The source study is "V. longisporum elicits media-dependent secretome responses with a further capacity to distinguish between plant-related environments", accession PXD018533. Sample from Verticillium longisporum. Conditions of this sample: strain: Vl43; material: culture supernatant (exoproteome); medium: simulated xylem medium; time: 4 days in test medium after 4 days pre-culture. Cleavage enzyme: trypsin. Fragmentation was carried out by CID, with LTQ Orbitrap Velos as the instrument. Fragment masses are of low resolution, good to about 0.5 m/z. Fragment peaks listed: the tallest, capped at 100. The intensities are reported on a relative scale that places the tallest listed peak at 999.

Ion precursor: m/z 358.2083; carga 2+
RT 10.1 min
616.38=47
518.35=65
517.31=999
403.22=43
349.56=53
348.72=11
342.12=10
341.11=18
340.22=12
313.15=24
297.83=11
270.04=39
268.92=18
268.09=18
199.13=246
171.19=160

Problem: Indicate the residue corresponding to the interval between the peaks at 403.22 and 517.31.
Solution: Between the peaks lies a gap of 114.09, matching asparagine (N), for which the residue mass is 114.04.

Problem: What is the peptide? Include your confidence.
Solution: VVNANAK
Reliability: 99%

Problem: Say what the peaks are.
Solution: 171.19 a2+ | 199.13 b2+ | 313.15 b3+ | 403.22 y4+ | 517.31 y5+ | 518.35 y5+ 13C | 616.38 y6+